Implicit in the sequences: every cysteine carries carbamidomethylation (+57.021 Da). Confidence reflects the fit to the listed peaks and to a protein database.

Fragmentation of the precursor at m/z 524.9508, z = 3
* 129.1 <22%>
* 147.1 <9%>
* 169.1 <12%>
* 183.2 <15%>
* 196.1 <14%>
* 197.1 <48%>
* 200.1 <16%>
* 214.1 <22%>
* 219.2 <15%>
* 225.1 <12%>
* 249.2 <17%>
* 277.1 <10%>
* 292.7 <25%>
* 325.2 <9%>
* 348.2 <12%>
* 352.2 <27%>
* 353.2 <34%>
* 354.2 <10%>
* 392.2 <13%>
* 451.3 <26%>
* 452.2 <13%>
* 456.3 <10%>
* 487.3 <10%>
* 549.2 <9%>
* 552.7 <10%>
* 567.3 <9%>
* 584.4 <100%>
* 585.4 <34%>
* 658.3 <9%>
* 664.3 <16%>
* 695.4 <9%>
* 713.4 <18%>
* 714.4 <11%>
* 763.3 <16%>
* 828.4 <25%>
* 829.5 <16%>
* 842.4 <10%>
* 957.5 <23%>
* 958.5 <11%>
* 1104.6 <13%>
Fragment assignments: 129.1 [y1-H2O], 147.1 [y1], 214.1 [a2], 225.1 [b2-NH3], 277.1 [y7^3+], 292.7 [y5^2+], 348.2 [y6-H2O^2+], 352.2 [b3-H2O], 353.2 [b3-NH3], 354.2 [b3-NH3 iso1], 451.3 [b4-H2O], 487.3 [y4], 552.7 [y9^2+], 567.3 [y5-NH3], 584.4 [y5], 585.4 [y5 iso1], 695.4 [y6-H2O], 713.4 [y6], 714.4 [y6 iso1], 828.4 [y7], 829.5 [y7 iso1], 842.4 [b7-H2O], 957.5 [y8], 958.5 [y8 iso1], 1104.6 [y9]
Sequences that fit:
- QIQVFEDEPARIK: 99%
Molecular formula: C70H113N19O22 | Error: -0.1 ppm | Share of listed intensity explained: 69% | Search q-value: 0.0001 | Source protein: Interleukin-1 receptor accessory protein (Il1rap, Q61730) | Observed mass: 1571.831 Da

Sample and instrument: The analysed material came from Mus musculus. Proteins were digested with trypsin. Expect fragment mass errors of up to 0.5 m/z.